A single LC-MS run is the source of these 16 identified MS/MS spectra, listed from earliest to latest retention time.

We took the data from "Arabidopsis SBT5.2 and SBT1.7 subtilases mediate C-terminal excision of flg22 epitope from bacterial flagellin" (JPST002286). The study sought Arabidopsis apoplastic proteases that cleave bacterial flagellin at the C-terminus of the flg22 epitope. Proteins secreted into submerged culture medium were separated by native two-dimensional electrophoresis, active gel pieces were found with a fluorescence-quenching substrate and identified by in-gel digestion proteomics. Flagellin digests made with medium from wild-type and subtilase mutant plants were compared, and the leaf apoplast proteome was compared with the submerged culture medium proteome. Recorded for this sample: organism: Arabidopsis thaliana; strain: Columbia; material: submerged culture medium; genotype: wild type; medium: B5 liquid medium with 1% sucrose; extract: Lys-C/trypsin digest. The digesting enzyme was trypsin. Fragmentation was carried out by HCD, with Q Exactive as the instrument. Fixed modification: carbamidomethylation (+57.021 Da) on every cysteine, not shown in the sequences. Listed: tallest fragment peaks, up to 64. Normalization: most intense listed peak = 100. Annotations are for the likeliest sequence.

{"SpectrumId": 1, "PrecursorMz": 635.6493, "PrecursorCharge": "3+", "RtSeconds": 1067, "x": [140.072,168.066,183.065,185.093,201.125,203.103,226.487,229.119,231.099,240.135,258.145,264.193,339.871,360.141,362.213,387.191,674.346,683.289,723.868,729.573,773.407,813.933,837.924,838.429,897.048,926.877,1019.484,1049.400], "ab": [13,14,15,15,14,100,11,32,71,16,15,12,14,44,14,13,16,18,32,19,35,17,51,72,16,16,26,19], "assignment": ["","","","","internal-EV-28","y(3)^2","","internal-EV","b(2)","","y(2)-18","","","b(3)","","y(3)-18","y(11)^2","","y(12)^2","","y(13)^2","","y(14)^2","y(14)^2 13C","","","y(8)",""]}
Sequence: TEEVVEAKKEEEVEEK (high, 90%)
Formula: C80H133N19O34; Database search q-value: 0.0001

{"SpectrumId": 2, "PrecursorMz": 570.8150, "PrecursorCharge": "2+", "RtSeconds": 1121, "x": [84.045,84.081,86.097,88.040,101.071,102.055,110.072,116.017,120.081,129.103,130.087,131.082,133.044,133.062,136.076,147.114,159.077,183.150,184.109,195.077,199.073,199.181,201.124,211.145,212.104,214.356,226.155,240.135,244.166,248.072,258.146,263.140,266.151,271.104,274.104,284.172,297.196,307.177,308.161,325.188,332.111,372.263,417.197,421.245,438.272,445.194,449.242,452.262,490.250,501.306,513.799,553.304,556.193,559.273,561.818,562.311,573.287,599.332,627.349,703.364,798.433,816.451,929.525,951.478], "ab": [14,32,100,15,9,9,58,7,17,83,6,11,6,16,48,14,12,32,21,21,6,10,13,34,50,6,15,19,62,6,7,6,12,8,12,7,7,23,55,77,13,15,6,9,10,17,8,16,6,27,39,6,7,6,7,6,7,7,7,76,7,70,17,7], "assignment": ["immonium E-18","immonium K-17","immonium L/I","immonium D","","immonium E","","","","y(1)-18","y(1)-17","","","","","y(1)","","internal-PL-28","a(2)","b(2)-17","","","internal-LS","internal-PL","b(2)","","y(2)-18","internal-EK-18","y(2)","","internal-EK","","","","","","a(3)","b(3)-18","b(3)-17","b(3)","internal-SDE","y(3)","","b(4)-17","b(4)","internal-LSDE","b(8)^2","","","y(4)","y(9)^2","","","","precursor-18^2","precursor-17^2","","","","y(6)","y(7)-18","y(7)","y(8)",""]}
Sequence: NPLLSDEKPK (very high, 99%)
Formula: C50H85N13O17; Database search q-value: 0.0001

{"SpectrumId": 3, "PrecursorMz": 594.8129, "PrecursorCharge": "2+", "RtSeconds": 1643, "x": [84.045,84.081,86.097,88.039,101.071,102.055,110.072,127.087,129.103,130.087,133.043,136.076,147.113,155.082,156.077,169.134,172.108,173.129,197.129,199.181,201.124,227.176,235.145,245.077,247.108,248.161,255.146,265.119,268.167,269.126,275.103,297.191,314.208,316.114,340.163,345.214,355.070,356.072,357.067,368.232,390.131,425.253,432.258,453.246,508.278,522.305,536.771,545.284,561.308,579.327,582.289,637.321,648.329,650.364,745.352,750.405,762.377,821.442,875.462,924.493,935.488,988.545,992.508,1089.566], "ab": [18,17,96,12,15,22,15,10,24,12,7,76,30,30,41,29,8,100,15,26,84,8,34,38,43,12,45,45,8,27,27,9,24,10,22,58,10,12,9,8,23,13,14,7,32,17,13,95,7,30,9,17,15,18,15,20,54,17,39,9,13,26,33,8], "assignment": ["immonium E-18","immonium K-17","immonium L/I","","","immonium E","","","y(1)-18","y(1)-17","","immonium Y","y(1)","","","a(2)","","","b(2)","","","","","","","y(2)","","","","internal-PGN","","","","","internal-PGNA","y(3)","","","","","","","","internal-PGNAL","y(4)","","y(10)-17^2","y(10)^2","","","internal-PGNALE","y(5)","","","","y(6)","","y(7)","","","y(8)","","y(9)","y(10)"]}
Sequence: VPGNALEYPTK (high, 90%)
Formula: C54H85N13O17; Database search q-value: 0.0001

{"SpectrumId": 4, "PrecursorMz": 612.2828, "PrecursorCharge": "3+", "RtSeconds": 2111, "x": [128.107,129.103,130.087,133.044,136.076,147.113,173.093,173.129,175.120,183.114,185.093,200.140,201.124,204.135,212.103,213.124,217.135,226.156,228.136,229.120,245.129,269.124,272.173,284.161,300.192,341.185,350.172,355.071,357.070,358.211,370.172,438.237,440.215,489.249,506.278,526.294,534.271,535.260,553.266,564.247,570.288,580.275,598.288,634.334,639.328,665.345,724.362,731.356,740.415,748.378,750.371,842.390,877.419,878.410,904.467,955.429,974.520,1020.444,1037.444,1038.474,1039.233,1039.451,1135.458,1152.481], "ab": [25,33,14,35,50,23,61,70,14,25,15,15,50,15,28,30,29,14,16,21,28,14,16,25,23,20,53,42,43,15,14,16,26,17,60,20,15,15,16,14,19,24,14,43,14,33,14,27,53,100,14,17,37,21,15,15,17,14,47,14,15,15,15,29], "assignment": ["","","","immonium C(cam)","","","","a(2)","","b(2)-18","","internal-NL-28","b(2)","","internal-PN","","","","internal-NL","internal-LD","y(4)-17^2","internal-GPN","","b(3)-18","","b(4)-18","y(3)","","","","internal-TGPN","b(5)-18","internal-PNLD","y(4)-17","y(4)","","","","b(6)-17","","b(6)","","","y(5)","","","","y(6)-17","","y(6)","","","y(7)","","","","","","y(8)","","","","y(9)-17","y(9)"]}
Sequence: VTTGPNLDCENQRPFS (very high, 99%)
Formula: C76H119N23O28S; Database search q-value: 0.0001

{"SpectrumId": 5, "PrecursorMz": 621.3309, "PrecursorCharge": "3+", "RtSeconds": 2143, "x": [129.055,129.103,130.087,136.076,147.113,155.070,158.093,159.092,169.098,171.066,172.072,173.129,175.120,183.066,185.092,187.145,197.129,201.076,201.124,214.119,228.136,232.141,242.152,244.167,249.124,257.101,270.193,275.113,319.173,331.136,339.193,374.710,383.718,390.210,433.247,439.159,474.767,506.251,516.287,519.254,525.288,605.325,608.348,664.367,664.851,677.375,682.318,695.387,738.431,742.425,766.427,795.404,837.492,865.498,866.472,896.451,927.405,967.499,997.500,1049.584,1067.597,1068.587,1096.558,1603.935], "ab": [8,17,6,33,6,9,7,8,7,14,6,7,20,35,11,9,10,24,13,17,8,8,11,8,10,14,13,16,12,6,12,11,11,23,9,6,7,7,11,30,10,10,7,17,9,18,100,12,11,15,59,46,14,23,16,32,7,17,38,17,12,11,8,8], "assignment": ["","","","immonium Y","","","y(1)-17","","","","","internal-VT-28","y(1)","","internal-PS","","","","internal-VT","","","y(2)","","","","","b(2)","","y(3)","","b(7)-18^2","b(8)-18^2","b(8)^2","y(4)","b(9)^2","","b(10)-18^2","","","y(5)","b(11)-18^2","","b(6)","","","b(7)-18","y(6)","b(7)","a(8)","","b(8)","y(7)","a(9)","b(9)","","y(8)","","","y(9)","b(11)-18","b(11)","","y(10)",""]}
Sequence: RIPPSGSAVTTLYEASGR (very high, 99%)
Formula: C80H132N24O27; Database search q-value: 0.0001

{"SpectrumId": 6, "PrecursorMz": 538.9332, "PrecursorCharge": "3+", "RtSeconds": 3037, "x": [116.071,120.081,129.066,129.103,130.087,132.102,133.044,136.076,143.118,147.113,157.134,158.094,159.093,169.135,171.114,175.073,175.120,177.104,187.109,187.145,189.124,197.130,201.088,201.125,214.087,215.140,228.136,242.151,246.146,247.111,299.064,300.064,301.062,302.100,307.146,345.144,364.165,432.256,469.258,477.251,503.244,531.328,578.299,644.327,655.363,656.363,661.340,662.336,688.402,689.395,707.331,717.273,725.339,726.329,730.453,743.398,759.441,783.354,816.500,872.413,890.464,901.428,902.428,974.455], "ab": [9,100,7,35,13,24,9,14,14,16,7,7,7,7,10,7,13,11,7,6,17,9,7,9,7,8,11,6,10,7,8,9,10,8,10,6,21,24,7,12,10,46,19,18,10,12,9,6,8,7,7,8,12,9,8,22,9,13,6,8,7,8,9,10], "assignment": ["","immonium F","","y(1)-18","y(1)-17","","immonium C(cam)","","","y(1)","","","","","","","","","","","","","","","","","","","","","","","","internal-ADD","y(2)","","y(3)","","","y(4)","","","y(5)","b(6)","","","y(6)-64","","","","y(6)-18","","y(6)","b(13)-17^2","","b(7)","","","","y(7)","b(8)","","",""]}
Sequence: KLTADDVFM[+15.9949]TLGCK (very high, 99%)
Formula: C69H115N17O23S2; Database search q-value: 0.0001

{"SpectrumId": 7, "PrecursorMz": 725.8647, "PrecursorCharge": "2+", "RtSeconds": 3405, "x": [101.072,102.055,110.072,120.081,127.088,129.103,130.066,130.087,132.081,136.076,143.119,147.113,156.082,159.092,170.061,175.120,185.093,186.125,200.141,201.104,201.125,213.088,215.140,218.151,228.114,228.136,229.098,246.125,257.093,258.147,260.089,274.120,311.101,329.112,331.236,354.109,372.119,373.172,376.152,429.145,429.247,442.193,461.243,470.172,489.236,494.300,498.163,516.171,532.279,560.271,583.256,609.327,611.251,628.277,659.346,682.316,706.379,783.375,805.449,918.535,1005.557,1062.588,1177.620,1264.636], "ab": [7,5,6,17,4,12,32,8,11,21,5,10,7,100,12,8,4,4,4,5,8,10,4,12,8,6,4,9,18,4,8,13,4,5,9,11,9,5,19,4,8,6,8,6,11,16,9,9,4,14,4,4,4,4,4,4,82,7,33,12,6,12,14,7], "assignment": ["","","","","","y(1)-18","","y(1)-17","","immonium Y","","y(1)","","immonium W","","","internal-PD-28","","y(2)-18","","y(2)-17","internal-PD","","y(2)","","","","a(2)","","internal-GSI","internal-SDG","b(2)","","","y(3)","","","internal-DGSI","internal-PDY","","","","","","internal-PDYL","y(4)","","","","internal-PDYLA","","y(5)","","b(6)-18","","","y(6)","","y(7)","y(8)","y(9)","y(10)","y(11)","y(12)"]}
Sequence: WSDGSIVPDYLAK (very high, 99%)
Formula: C67H99N15O21; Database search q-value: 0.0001

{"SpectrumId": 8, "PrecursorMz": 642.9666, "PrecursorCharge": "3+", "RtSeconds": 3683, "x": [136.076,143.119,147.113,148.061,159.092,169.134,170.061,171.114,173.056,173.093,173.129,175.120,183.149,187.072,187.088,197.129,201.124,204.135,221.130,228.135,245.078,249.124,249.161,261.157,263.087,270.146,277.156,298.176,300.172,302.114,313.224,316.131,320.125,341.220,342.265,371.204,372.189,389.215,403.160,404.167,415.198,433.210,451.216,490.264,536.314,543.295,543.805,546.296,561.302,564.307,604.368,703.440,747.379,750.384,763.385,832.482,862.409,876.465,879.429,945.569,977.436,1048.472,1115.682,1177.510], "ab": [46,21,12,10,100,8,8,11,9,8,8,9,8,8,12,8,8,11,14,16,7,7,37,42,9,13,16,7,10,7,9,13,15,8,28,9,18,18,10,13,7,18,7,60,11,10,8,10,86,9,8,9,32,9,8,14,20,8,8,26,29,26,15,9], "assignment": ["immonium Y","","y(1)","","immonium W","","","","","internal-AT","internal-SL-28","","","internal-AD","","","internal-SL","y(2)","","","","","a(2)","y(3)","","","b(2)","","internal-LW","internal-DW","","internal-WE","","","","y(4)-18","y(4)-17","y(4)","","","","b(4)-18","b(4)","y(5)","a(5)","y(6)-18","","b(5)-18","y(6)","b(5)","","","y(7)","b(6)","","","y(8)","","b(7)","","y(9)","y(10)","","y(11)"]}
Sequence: IYSSLWEADDWATQGGK (very high, 99%)
Formula: C87H123N21O29; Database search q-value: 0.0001

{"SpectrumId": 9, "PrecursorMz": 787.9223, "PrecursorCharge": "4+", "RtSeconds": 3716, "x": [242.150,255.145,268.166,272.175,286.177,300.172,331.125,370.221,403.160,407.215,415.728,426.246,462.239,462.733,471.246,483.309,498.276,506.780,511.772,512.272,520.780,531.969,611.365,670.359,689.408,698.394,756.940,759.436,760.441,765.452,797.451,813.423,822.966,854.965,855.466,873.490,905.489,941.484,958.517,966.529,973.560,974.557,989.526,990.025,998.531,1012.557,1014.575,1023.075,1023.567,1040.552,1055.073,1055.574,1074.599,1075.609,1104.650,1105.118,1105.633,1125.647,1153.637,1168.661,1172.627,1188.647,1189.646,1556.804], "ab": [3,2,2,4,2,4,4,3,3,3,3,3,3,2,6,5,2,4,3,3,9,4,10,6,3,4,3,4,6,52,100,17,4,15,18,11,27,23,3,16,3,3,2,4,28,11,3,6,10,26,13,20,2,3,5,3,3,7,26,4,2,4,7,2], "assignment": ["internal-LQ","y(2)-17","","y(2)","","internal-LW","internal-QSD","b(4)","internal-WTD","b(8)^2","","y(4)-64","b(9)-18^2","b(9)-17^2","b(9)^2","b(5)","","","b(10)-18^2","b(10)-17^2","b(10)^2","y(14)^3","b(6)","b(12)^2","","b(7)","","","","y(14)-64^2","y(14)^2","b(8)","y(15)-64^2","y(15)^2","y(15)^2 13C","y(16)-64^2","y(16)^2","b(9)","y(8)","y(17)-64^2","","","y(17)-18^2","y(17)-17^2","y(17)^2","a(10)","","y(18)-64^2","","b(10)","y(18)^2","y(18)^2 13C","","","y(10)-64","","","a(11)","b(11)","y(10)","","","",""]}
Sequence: GRGVLQSDQVLWTDPATRPIVQQLM[+15.9949]APR (very high, 98%)
Formula: C137H226N42O41S; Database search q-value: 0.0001

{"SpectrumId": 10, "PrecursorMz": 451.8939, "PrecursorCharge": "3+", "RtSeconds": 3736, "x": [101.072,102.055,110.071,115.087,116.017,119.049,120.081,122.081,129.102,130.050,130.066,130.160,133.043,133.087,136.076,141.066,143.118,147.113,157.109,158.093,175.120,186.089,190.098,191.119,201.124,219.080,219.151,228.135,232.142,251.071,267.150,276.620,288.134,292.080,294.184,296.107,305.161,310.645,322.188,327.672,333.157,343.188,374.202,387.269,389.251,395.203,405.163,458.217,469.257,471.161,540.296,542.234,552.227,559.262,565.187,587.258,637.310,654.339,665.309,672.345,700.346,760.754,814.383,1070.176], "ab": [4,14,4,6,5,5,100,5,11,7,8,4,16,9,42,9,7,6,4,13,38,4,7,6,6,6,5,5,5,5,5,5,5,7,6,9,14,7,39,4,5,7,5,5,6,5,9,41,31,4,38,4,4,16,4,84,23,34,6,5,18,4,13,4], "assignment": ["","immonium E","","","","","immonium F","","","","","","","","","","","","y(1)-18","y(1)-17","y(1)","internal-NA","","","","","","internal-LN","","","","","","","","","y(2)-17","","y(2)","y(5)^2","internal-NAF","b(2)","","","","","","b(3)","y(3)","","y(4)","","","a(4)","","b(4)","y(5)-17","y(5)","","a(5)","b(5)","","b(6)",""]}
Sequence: RWDELNAFFR (very high, 99%)
Formula: C63H88N18O16; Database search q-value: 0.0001

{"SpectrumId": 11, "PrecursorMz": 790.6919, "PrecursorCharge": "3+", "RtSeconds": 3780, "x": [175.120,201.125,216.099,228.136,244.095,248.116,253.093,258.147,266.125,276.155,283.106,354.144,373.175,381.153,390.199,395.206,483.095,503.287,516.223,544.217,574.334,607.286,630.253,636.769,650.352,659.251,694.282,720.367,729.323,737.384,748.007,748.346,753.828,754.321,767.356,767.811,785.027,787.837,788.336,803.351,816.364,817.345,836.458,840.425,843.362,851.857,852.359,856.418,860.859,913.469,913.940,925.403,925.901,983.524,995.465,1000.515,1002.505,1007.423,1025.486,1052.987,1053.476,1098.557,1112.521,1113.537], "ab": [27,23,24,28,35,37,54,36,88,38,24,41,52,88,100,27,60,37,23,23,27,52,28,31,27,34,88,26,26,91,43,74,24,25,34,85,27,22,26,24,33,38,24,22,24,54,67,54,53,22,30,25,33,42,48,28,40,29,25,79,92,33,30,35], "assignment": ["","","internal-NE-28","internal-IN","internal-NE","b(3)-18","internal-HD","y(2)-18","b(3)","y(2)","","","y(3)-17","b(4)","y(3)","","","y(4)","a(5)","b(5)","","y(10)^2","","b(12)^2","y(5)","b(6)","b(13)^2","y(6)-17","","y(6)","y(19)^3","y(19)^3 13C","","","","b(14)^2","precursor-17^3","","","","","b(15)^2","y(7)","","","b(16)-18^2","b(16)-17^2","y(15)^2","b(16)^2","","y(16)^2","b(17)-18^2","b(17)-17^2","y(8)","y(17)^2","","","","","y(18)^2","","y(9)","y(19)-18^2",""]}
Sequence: AGHDYDGGRDLDDFVSFINEK (very high, 99%)
Formula: C103H148N28O37; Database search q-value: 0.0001

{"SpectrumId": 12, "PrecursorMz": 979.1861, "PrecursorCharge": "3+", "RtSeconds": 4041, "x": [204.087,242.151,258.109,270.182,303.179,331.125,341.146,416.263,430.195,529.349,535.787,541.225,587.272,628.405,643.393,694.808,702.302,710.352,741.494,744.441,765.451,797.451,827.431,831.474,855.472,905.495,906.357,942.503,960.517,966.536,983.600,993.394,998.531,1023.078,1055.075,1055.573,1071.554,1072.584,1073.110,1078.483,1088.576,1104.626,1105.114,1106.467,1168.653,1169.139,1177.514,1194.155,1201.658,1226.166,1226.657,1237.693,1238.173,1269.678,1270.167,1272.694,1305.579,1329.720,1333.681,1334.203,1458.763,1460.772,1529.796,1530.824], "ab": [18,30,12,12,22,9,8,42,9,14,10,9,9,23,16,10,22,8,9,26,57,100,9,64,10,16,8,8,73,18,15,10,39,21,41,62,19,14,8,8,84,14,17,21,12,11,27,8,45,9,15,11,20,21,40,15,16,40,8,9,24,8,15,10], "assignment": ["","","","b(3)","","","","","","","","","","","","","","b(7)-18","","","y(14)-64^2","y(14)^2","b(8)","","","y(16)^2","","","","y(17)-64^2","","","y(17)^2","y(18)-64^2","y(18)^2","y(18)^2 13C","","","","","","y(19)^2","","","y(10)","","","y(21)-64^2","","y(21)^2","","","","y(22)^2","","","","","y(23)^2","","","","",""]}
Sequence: GVLQSDQVLWTDPATRPIVQQLM[+15.9949]APR (high, 85%); alternatively other (very low, 15%)
Formula: C129H211N37O39S; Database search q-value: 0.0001

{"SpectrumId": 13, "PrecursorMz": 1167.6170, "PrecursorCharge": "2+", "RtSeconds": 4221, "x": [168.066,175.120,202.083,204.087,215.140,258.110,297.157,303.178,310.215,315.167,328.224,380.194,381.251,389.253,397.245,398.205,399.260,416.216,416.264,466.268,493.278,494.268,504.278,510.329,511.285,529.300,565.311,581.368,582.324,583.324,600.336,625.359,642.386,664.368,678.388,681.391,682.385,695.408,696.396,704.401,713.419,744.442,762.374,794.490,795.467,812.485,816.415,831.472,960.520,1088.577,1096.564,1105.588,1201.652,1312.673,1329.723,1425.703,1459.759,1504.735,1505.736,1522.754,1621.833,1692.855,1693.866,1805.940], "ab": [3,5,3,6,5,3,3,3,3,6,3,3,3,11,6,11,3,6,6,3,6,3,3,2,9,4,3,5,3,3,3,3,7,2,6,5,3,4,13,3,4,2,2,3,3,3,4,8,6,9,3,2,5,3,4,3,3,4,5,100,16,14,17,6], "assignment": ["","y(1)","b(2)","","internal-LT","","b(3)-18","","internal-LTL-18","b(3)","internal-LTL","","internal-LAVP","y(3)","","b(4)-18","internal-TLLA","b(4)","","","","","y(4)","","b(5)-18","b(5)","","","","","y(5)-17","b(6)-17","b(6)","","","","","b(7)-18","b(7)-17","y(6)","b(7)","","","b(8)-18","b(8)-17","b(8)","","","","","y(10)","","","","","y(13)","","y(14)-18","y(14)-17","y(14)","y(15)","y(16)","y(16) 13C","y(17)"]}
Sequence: NSLTLLAVPNSQFSSASLDLTR (very high, 99%)
Formula: C101H168N28O35; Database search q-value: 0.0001

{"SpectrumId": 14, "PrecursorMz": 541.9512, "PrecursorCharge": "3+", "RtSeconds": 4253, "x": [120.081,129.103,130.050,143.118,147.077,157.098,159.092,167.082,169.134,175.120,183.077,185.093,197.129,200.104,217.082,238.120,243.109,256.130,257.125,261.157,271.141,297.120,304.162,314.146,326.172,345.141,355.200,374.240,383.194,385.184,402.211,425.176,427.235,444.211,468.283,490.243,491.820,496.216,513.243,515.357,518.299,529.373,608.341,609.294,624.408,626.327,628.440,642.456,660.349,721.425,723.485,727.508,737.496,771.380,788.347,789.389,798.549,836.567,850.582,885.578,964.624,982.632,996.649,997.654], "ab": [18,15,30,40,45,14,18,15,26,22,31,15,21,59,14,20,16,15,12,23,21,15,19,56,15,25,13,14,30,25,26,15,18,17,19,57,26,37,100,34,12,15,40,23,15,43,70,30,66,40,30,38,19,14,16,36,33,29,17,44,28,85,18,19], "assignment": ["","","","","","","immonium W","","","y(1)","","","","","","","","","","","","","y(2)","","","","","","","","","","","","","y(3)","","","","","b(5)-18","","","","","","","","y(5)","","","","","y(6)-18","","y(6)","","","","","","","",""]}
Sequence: EPIPVEGLEGLWER (high, 90%)
Formula: C74H114N18O23; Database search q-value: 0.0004

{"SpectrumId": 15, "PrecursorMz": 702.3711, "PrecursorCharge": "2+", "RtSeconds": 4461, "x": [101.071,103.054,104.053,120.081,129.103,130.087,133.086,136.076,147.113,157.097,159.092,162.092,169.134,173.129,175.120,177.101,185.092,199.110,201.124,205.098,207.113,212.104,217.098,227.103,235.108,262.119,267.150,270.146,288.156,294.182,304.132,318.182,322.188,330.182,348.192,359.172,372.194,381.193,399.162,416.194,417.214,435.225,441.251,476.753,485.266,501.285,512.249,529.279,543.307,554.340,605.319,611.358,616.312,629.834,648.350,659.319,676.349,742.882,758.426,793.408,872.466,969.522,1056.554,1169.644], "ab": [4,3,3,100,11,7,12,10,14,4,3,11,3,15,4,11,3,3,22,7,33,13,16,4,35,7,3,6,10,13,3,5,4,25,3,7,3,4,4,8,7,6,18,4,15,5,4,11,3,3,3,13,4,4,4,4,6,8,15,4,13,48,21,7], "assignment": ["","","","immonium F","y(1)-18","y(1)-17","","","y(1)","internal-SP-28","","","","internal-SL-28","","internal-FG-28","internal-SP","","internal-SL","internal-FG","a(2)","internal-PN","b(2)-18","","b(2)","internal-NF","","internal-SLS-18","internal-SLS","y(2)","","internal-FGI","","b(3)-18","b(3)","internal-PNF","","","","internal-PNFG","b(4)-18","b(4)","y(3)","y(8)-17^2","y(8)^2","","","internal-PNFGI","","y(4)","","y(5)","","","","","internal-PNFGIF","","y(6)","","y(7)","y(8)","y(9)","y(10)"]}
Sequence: FSLSPNFGIFFK (very high, 99%)
Formula: C71H98N14O16; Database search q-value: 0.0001

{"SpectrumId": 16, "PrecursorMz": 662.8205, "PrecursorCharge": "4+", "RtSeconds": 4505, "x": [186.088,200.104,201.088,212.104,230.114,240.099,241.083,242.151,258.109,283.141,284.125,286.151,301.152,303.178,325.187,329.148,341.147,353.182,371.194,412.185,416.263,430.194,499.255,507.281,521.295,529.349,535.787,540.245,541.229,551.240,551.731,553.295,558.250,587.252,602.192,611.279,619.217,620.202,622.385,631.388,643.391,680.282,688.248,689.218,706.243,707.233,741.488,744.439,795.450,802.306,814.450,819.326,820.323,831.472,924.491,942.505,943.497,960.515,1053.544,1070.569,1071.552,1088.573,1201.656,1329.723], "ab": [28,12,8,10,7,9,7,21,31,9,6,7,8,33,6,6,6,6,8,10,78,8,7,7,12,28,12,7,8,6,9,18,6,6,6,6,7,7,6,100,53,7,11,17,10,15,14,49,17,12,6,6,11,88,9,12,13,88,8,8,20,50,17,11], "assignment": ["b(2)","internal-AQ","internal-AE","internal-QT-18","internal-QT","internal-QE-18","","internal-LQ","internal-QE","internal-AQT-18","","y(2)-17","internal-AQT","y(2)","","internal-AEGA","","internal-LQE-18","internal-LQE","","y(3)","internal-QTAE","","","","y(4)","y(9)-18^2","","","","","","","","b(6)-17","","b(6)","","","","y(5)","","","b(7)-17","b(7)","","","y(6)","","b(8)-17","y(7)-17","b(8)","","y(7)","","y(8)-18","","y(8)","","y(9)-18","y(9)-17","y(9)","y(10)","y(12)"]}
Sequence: NANDGM[+15.9949]SLAQTAEGALQESTNILQR (very high, 99%)
Formula: C106H178N34O43S; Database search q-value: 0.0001